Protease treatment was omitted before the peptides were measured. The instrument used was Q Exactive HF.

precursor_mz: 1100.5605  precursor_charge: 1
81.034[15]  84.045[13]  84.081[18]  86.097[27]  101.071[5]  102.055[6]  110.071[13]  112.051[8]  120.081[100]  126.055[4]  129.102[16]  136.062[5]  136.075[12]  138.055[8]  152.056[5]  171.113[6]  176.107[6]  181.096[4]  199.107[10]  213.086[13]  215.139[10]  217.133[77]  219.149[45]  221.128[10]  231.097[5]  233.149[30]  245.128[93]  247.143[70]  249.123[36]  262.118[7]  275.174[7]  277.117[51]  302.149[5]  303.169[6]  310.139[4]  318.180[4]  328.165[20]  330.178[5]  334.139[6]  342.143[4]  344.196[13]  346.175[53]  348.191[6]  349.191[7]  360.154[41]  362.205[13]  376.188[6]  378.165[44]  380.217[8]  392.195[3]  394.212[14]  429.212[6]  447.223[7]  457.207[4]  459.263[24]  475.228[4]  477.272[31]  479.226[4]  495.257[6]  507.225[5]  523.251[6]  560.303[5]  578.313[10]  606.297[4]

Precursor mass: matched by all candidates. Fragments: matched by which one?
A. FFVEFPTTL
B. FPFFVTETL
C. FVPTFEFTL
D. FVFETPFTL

Option D: FVFETPFTL. Matched b and y ions stand at 4 for A, 3 for B, 4 for C and 7 for D.

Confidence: 90%
Fragment assignments:
m/z 120.081: Imm-F
m/z 247.143: b2
m/z 346.175: int(TPF)
m/z 219.149: a2
m/z 378.165: int(FET)
m/z 360.154: int(FET-18)
m/z 477.272: y4
m/z 233.149: y2
m/z 86.097: Imm-L/I
m/z 459.263: y4-18
m/z 328.165: int(TPF-18)
m/z 394.212: b3
m/z 84.045: Imm-E-18
m/z 362.205: y3-18
m/z 215.139: y2-18
m/z 578.313: y5
m/z 380.217: y3
m/z 447.223: int(TPFT)
m/z 102.055: Imm-E
m/z 495.257: a4
m/z 523.251: b4
m/z 376.188: int(VFE)
m/z 560.303: y5-18
m/z 606.297: b5-18